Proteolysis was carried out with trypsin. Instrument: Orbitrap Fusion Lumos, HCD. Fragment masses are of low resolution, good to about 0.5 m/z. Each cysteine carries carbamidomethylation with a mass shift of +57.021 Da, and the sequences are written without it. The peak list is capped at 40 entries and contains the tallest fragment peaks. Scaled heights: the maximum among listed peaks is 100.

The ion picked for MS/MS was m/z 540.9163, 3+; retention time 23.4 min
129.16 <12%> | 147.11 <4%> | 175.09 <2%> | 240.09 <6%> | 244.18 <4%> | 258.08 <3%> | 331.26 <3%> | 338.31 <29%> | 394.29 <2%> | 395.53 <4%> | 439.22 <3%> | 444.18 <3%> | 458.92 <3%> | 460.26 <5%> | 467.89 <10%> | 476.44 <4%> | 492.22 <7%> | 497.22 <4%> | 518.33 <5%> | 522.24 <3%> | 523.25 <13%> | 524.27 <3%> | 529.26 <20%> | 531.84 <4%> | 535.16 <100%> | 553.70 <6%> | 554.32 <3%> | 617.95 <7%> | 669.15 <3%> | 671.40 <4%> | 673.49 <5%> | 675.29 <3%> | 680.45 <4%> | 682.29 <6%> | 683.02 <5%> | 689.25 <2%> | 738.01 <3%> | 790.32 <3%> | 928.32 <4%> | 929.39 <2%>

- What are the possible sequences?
  EQEKGDGSDSKESPK (confidence 99%)

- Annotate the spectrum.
  129.16: y_1-H2O
147.11: y_1
240.09: b_2-H2O
244.18: y_2
258.08: b_2
331.26: y_3
338.31: y_6++
439.22: y_8++
460.26: y_4
467.89: y_9++
497.22: b_4-H2O
535.16: p-H2O+++
553.70: y_11++
617.95: y_12++
675.29: y_6
682.29: y_13++
689.25: b_13++
790.32: y_7

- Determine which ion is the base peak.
  For m/z 535.16, the assignment is p-H2O+++: the whole peptide after loss of water.

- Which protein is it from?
  La-related protein 1 (Larp1, Q6ZQ58), residues 181 to 195.

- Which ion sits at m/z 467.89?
  The peak at m/z 467.89 belongs to y_9++, i.e. the last 9 residues (GSDSKESPK), charge 2+.